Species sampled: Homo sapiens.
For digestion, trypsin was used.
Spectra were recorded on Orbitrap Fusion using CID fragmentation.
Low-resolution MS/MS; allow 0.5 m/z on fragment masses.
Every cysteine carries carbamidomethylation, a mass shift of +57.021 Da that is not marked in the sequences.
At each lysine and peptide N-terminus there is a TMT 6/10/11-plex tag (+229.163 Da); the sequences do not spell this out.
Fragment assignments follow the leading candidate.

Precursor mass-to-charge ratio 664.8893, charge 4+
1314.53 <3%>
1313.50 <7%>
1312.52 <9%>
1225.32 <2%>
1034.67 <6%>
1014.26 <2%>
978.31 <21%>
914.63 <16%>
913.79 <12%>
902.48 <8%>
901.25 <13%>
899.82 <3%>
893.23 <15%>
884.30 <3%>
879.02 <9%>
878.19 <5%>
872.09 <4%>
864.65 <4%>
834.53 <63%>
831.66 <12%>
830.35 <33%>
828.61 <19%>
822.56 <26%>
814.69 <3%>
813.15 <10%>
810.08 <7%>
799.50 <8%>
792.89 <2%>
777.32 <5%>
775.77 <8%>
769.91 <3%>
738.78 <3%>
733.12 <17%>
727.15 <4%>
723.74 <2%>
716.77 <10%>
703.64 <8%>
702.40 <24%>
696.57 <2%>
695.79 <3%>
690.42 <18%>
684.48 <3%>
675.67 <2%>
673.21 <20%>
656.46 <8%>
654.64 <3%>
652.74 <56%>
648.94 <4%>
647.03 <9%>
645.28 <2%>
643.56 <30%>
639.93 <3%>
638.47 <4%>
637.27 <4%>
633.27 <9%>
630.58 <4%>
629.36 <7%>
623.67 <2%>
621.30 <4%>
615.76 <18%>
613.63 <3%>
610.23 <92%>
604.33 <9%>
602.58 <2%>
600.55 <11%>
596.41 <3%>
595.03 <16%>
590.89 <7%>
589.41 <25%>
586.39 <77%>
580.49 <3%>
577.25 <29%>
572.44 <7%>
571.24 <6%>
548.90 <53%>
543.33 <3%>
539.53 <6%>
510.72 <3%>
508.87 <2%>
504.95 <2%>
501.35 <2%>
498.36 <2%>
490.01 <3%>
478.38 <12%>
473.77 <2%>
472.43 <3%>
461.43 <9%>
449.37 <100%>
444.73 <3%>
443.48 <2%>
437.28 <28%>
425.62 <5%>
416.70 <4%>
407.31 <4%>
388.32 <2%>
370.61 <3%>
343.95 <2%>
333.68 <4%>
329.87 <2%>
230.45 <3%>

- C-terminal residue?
  R = arginine.

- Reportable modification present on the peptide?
  Negative.

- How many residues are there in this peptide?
  The peptide is 18 residues long.

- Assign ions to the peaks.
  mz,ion
461.43,y4
589.41,y5 +Q
702.40,y6 +L
830.35,y7 +Q
901.25,y8 +A
1312.52,y12
893.23,y14²⁺ +KD
437.28,b4²⁺
615.76,b5²⁺ +K
673.21,b6²⁺ +D
716.77,b7²⁺ +S
879.02,b10²⁺ +PNL
586.39,b10³⁺
978.31,b12²⁺ +AQ
652.74,b12³⁺
1034.67,b13²⁺ +L
690.42,b13³⁺
733.12,b14³⁺ +Q
775.77,b15³⁺ +Q
799.50,b16³⁺ +A
571.24,y5-H2O
813.15,b9-H2O²⁺
1313.50,y12 13C

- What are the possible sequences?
  VKADKDSPNLAQLQQASR, 0.99

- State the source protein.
  Huntingtin-interacting protein 1 (HIP1, O00291), residues 923 to 940.

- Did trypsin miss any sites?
  2, on the C-terminal side of K2 and K5.

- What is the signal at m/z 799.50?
  Peak at m/z 799.50, assigned b16³⁺: the first 16 residues (VKADKDSPNLAQLQQA), charge 3+.